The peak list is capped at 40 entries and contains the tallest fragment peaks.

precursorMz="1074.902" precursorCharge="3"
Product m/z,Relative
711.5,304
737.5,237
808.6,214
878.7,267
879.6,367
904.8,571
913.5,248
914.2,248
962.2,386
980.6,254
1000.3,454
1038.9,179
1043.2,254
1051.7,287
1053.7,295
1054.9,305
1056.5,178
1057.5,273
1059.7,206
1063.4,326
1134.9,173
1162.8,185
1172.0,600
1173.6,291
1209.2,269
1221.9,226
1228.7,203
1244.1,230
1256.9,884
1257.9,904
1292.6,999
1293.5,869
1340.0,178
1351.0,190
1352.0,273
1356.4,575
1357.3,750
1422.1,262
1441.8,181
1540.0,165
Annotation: b7 at 711.5; y8 at 878.7; y26^3+ or y17-H2O^2+ at 904.8; y17^2+ at 913.5; y20^2+ at 1043.2; y10 at 1134.9; y22-H2O^2+ at 1162.8; y22^2+ at 1172.0; b23^2+ at 1173.6; y11 at 1221.9; y24^2+ at 1256.9; y25^2+ at 1292.6; b26^2+ at 1340.0; y12 at 1351.0; y26^2+ at 1356.4; y13 at 1422.1
Call: IIDAVKAGLEQGSDAGYLAESQKFGELALTK, high
Formula: C143H232N36O48; Monoisotopic mass: 3221.6820 Da; Explained intensity: 44%; Cleavages seen: 12 of 30; Protein match: Trifunctional enzyme subunit alpha, mitochondrial (Hadha, Q8BMS1); Order not shown by the fragments: I1-V5, G8-L9, E10-Q11, G12-D14, A15-L18, Q22-K23, F24-E26, L27-K31

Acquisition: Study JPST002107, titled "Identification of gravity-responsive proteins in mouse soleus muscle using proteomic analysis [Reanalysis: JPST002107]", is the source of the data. The sample analysed here came from Mus musculus. Sample conditions: strain: C57BL/6J; material: soleus muscle; treatment: hindlimb unloading. Cleavage enzyme: trypsin. MS used: LTQ Orbitrap Elite. Low-resolution MS/MS; allow 0.5 m/z on fragment masses.